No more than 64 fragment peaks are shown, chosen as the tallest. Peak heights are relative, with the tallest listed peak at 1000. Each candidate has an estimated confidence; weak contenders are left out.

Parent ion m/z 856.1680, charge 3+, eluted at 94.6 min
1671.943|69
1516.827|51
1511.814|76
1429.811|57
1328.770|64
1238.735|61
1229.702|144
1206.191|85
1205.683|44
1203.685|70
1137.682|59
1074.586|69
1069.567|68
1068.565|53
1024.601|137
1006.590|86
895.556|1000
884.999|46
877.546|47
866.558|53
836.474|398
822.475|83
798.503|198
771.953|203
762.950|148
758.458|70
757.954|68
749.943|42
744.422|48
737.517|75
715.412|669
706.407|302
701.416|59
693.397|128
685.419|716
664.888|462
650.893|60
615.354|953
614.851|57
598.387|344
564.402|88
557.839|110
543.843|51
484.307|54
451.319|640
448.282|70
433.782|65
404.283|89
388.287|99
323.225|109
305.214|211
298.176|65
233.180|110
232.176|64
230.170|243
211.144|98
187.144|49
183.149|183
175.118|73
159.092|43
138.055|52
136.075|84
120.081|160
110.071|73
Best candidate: (tmtpro)-K(tmtpro)ETFDVTLEPLSFK(tmtpro) - secure
Mods: a TMTpro tag on the N-terminus, a TMTpro tag on K1 and a TMTpro tag on K14 | Chemical formula: C101[13C]21H195N19[15N]6O33 | Theoretical neutral mass: 2565.4876 Da | Precursor error: -2.1 ppm | Matched intensity: 77% | Backbone bonds with an ion: 13 of 13 | Source protein: Coagulation factor XIII A chain (F13A1, P00488) | Position in protein: 571-584 | Neutral mass: 2565.482 Da | Order not shown by the fragments: none
Peak assignments:
451.319: y1
598.387: y2
685.419: y3
798.503: y4
895.556: y5
448.282: y5^2
1024.601: y6
1137.682: y7
1238.735: y8
737.517: b1
866.558: b2
433.782: b2^2
484.307: b3^2
557.839: b4^2
1229.702: b5
615.354: b5^2
1328.770: b6
664.888: b6^2
1429.811: b7
715.412: b7^2
771.953: b8^2
1671.943: b9
836.474: b9^2
884.999: b10^2
877.546: y5-18
1006.590: y6-18
706.407: b7-18^2
762.950: b8-18^2
183.149: int. PL-28
211.144: int. PL
298.176: int. PLS
120.081: F immonium
305.214: intact tag

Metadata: Origin (species): Homo sapiens. Proteolysis: trypsin. Instrument and fragmentation method: Orbitrap Exploris 480, HCD.